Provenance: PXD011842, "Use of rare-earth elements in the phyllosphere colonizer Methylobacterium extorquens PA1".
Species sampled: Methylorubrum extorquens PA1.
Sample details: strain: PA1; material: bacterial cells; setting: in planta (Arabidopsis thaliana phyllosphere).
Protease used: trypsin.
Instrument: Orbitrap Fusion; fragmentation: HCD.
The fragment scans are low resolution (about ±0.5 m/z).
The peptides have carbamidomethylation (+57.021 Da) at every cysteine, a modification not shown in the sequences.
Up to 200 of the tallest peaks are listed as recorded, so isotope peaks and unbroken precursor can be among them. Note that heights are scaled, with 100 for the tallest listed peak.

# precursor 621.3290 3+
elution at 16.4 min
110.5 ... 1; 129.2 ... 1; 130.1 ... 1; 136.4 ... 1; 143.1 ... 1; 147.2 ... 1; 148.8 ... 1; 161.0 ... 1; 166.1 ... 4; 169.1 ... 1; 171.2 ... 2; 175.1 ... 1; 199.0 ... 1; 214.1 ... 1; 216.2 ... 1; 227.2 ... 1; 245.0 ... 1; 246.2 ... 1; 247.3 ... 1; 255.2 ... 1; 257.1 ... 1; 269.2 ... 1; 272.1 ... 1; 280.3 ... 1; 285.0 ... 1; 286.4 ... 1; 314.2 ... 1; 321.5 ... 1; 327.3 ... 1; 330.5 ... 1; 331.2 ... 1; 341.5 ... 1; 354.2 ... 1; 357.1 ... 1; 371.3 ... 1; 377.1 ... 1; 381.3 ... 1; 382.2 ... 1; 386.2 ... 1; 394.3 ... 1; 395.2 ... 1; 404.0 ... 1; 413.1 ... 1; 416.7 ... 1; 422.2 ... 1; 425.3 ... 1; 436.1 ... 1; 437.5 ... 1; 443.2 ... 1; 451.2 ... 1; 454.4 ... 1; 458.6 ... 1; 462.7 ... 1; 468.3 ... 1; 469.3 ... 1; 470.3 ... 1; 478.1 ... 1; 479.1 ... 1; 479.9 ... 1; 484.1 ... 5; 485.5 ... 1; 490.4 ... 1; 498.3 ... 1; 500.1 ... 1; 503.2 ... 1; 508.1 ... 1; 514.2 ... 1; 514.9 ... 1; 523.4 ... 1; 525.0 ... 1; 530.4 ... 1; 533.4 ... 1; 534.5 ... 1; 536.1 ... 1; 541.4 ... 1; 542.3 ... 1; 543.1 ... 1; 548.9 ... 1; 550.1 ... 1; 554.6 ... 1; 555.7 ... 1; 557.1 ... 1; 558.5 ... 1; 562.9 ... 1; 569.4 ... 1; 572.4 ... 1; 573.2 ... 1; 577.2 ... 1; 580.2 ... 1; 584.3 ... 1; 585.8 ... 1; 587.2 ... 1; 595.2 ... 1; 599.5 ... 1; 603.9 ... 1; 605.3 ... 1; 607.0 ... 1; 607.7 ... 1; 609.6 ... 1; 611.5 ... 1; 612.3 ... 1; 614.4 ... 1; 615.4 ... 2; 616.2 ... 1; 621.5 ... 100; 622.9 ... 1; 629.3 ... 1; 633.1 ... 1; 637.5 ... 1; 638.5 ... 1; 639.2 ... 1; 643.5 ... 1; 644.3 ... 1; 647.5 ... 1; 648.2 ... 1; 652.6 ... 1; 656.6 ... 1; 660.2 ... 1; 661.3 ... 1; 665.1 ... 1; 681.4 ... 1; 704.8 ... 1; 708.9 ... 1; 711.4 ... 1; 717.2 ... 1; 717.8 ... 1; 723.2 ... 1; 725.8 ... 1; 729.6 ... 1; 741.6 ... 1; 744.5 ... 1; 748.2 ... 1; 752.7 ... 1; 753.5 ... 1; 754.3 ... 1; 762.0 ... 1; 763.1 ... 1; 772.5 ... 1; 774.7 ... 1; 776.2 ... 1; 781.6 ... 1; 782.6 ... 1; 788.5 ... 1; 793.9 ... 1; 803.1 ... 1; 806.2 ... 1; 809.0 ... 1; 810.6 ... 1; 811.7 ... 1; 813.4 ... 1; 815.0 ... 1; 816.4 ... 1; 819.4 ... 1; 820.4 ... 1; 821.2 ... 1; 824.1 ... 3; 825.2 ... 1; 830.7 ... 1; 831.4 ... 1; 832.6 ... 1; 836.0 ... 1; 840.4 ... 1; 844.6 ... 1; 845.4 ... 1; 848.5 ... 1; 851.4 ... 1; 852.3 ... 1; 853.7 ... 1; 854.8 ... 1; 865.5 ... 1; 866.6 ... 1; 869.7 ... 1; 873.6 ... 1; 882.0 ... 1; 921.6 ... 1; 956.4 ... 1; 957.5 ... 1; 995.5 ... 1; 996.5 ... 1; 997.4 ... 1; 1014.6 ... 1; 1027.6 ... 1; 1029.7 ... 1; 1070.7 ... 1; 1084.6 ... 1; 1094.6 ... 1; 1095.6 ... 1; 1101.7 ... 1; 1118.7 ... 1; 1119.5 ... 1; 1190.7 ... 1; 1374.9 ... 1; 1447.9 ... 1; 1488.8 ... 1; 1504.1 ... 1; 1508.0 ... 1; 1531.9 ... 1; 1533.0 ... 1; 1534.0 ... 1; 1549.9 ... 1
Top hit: VVVDRSPSSSSTTVERR - very high, 99%
Modifications: none
Molecular formula: C75H132N26O29
Intensity explained: 14%
Bond coverage: 9 of 16
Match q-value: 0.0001
Stretches of unproven order: V3-D4, P7-S9, S11-E15
Marked peaks:
| m/z | ion |
|---|---|
| 175.1 | y1 +R |
| 331.2 | y2 +R |
| 166.1 | y2²⁺ |
| 848.5 | y7 |
| 468.3 | y8²⁺ +S |
| 603.9 | y11²⁺ +PSS |
| 647.5 | y12²⁺ +S |
| 725.8 | y13²⁺ +R |
| 484.1 | y13³⁺ |
| 832.6 | y15²⁺ +VD |
| 882.0 | y16²⁺ +V |
| 199.0 | b2 +VV |
| 569.4 | b5 +VDR |
| 1014.6 | b10 |
| 1531.9 | b15 |
| 844.6 | b16²⁺ +R |
| 996.5 | b10-H2O |
| 171.2 | a2 |
| 615.4 | precursor-H2O³⁺ |
| 997.4 | b10-H2O M+1 |
| 1533.0 | b15 M+1 |